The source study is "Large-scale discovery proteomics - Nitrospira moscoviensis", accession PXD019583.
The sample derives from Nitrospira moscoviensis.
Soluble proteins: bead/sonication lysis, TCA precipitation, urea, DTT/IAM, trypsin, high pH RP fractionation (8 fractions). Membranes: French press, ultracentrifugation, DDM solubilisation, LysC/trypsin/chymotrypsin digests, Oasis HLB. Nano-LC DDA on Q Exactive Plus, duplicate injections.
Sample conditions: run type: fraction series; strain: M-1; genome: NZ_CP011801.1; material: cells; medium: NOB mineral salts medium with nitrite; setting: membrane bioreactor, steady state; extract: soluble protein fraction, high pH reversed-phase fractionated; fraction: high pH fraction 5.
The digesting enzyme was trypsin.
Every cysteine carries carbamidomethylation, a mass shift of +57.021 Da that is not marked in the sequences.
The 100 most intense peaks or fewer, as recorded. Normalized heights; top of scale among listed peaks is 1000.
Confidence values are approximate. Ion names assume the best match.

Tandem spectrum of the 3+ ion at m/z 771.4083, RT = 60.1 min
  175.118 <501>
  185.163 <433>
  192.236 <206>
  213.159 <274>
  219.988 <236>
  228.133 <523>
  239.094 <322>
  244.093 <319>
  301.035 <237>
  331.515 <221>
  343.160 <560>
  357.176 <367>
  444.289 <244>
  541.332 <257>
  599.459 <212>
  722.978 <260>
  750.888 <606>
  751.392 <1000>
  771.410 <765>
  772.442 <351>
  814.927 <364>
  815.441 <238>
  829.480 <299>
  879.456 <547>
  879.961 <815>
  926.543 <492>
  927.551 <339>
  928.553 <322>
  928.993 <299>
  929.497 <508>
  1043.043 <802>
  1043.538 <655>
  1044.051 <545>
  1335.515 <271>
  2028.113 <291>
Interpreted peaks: y15^2+ isotope at 751.392; y17^2+ isotope at 879.961; y20^2+ at 1043.043; parent^3+ at 771.410; y20^2+ isotope at 1043.538; y15^2+ at 750.888; b3 at 343.160; y17^2+ at 879.456; b2 at 228.133; y18^2+ isotope at 929.497; y1 at 175.118; y9 at 926.543; int LV-28 at 185.163; int QDL at 357.176; y16^2+ at 814.927; y9 isotope at 927.551; y9 2nd isotope at 928.553; int QD at 244.093; y8 at 829.480; y18^2+ at 928.993; int LV at 213.159; y4 at 444.289
Leading candidate: VQDLVEKPSPAEAPSNLAVIGR plus a sodium ion in place of a proton (+21.982 Da), site not determined [uncertain]